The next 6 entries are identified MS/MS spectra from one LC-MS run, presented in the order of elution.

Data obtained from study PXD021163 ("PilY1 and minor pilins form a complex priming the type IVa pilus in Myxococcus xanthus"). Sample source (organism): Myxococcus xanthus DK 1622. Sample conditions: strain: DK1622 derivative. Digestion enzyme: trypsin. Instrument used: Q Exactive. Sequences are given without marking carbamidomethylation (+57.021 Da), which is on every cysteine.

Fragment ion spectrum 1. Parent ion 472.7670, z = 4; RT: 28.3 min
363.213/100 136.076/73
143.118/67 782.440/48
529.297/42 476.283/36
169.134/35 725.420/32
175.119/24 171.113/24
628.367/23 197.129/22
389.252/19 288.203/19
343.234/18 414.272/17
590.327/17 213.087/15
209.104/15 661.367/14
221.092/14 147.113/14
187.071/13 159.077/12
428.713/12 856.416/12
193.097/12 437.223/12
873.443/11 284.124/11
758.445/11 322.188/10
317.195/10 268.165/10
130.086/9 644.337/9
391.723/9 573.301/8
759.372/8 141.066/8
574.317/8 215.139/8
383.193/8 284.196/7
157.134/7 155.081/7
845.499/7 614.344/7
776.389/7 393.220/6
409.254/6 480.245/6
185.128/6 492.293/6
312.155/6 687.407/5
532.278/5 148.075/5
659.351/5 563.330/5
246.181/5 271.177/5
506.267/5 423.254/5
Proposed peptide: AVLAHAGKPVAPDANSTLR, 99%
Formula: C82H138N26O25
Protein: Dipeptidyl-peptidase (MXAN_2498, Q1D9F6)
Fragment assignments: 143.118 is a2, 171.113 is b2, 175.119 is y1, 268.165 is PVA internal, 271.177 is y2-NH3, 284.124 is APD internal, 284.196 is b3, 288.203 is y2, 322.188 is LAH internal, 383.193 is VAPD internal, 389.252 is y3, 423.254 is b9++, 428.713 is y8-NH3++, 437.223 is y8++, 476.283 is y4, 480.245 is PVAPD internal, 492.293 is b5, 563.330 is b6, 573.301 is y5-NH3, 590.327 is y5, 614.344 is b13++, 644.337 is y6-NH3, 661.367 is y6, 776.389 is y7, 845.499 is b9, 856.416 is y8-NH3, 873.443 is y8

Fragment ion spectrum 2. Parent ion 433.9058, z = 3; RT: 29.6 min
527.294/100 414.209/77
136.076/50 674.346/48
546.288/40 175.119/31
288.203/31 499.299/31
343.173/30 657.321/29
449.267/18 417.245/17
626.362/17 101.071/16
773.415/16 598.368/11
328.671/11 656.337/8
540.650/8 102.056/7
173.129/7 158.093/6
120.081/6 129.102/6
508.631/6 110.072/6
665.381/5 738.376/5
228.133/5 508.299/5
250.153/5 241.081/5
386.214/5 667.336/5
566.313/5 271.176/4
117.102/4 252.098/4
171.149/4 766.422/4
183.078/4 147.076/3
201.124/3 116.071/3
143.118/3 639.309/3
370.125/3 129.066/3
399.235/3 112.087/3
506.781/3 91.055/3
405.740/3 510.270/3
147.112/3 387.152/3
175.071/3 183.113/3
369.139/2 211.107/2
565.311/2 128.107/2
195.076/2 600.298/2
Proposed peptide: RADAIVQEEIR, 99%
Formula: C54H94N18O19
Protein: GMP synthase [glutamine-hydrolyzing] (guaA, Q1D5W6)
Fragment assignments: 101.071 is imm Q, 102.056 is imm E, 112.087 is imm R-NH3, 158.093 is y1-NH3, 175.119 is y1, 228.133 is VQ internal, 271.176 is y2-NH3, 288.203 is y2, 328.671 is y5-H2O++, 343.173 is b3, 369.139 is QEE-H2O internal, 386.214 is a4, 387.152 is QEE internal, 399.235 is y3-H2O, 414.209 is b4, 417.245 is y3, 499.299 is a5, 510.270 is b5-NH3, 527.294 is b5, 546.288 is y4, 598.368 is a6, 626.362 is b6, 656.337 is y5-H2O, 657.321 is y5-NH3, 674.346 is y5, 773.415 is y6

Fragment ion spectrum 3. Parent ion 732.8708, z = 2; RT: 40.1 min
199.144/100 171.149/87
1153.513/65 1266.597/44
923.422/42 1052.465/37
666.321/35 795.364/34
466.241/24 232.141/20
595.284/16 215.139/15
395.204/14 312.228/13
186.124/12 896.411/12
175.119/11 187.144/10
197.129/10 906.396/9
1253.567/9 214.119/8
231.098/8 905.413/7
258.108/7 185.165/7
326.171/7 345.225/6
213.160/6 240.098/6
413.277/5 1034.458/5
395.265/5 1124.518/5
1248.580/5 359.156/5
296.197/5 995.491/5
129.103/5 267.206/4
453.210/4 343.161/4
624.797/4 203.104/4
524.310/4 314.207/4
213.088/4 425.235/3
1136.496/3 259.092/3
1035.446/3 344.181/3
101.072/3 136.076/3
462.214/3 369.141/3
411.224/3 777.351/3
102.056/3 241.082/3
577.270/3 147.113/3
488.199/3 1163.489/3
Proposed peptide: VVLTEQEAEAYGR, 99%
Formula: C63H101N17O23
Protein: Uncharacterized protein (MXAN_7088, Q1CWM2)
Fragment assignments: 101.072 is imm Q, 102.056 is imm E, 136.076 is imm Y, 171.149 is a2, 175.119 is y1, 185.165 is VL-CO internal, 187.144 is LT-CO internal, 197.129 is LT-H2O internal, 199.144 is b2, 203.104 is TE-CO internal, 213.088 is TE-H2O internal, 213.160 is VL internal, 215.139 is LT internal, 231.098 is TE internal, 232.141 is y2, 240.098 is EQ-H2O internal, 258.108 is EQ internal, 296.197 is VLT-H2O internal, 312.228 is b3, 314.207 is VLT internal, 326.171 is LTE-H2O internal, 344.181 is LTE internal, 359.156 is TEQ internal, 395.204 is y3, 395.265 is b4-H2O, 413.277 is b4, 453.210 is y8-H2O++, 462.214 is y8++, 466.241 is y4, 488.199 is TEQE internal, 524.310 is b5-H2O, 595.284 is y5, 624.797 is y11-H2O++, 666.321 is y6, 777.351 is y7-H2O, 795.364 is y7, 905.413 is y8-H2O, 906.396 is y8-NH3, 923.422 is y8, 1034.458 is y9-H2O, 1035.446 is y9-NH3, 1052.465 is y9, 1136.496 is y10-NH3, 1153.513 is y10, 1248.580 is y11-H2O, 1266.597 is y11

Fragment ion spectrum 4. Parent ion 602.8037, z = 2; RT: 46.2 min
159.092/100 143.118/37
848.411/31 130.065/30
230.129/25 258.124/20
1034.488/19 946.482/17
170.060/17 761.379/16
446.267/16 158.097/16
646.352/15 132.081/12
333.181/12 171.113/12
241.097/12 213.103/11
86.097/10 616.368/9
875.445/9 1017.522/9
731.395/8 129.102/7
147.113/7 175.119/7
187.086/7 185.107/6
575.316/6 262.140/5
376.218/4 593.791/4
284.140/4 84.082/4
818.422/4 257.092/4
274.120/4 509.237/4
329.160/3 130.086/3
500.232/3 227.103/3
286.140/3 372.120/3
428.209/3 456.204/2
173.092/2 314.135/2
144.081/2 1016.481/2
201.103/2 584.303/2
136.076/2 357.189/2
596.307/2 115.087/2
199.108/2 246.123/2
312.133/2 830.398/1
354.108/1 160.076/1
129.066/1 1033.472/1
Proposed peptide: AVWSDAELASR, 99%
Formula: C52H81N15O18
Protein: GST N-terminal domain-containing protein (MXAN_6790, Q1CXG6)
Fragment assignments: 86.097 is imm L/I, 143.118 is a2, 159.092 is imm W, 171.113 is b2, 175.119 is y1, 246.123 is WS-CO internal, 274.120 is WS internal, 357.189 is b3, 446.267 is y4, 509.237 is y9-NH3++, 575.316 is y5, 593.791 is precursor-H2O++, 646.352 is y6, 761.379 is y7, 830.398 is y8-H2O, 848.411 is y8, 1016.481 is y9-H2O, 1034.488 is y9

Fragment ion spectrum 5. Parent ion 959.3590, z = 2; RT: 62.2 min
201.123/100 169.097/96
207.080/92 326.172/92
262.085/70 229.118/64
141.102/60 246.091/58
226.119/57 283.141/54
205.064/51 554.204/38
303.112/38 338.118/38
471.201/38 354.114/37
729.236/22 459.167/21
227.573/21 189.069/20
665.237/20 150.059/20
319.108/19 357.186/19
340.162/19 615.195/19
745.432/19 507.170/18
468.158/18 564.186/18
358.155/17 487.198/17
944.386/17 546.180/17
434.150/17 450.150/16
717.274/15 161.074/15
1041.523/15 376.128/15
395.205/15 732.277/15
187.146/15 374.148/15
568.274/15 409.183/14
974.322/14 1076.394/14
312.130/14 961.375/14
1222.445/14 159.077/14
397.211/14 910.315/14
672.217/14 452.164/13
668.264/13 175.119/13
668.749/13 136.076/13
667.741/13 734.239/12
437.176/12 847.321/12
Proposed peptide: DLPAGGGMGGMGGMGGM[+15.9949]GGM[+15.9949]GM, 98%
Formula: C72H120N22O27S6
Protein: Chaperonin GroEL 2 (groEL2, Q1D2S1)
Fragment assignments: 150.059 is y1, 189.069 is y2-H2O, 201.123 is a2, 207.080 is y2, 226.119 is PAG internal, 229.118 is b2, 246.091 is GGM internal, 262.085 is GGM[+15.9949] internal, 283.141 is PAGG internal, 303.112 is GGGM internal, 319.108 is GGM[+15.9949]G internal, 326.172 is b3, 340.162 is PAGGG internal, 354.114 is y3, 397.211 is b4, 468.158 is y5, 471.201 is PAGGGM internal, 568.274 is b7, 615.195 is y6, 665.237 is y8-CH4SO, 672.217 is y7, 729.236 is y8, 974.322 is y11

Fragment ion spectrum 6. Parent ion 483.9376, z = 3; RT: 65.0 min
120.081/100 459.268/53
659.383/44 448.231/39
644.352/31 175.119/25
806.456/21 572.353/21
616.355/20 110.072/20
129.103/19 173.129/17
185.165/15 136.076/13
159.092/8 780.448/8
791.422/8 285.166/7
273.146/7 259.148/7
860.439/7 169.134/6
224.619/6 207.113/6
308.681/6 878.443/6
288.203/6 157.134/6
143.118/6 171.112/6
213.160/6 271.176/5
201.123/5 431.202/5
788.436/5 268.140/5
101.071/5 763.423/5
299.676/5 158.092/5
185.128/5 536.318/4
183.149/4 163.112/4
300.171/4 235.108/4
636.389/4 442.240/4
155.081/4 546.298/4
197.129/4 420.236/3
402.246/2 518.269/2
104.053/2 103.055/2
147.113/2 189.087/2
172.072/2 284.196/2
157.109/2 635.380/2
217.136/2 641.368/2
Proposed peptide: QRYPVFSLGNLR, 98%
Formula: C66H104N20O17
Protein: maltose alpha-D-glucosyltransferase (treS, Q1D652)
Fragment assignments: 101.071 is a1, 120.081 is imm F, 136.076 is imm Y, 143.118 is LG-CO internal, 157.109 is y1-H2O, 158.092 is y1-NH3, 169.134 is PV-CO internal, 171.112 is LG internal, 172.072 is GN internal, 173.129 is SL-CO internal, 175.119 is y1, 197.129 is PV internal, 201.123 is SL internal, 207.113 is FS-CO internal, 224.619 is b3++, 235.108 is FS internal, 268.140 is b2-NH3, 271.176 is y2-NH3, 273.146 is b4++, 285.166 is b2, 288.203 is y2, 402.246 is y3, 420.236 is a3, 431.202 is b3-NH3, 442.240 is y4-NH3, 448.231 is b3, 459.268 is y4, 572.353 is y5, 616.355 is a5, 641.368 is y6-H2O, 644.352 is b5, 659.383 is y6, 763.423 is a6, 788.436 is y7-H2O, 791.422 is b6, 806.456 is y7, 860.439 is b7-H2O